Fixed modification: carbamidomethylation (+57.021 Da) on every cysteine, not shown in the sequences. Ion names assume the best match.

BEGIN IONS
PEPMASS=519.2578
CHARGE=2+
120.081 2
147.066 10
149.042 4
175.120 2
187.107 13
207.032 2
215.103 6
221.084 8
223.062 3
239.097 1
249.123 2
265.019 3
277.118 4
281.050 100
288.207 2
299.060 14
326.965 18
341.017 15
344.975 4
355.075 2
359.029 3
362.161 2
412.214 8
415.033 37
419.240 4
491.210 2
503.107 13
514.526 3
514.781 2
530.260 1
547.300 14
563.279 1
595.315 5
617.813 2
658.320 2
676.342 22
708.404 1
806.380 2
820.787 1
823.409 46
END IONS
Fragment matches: 175.12 (y1 +R), 288.21 (y2 +L), 419.24 (y3 +M), 547.30 (y4 +Q), 676.34 (y5 +E), 823.41 (y6 +F), 412.21 (y6(2+)), 215.10 (b2 +DV), 491.21 (b4 +FE), 806.38 (y6-NH3), 187.11 (a2), 120.08 (imm. F)
Best hit: DVFEQMLR, 99%
Modified residues: none | Monoisotopic mass: 1036.5012 Da | Explained intensity: 32% | Bond coverage: 6 of 7 | Measured neutral mass: 1036.501 Da | Residues whose order the peaks leave open: D1-V2

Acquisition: Sample: Sus scrofa domesticus. Sample details: material: spermatozoa. Peptides were generated by digestion with trypsin. The instrument was TripleTOF 5600.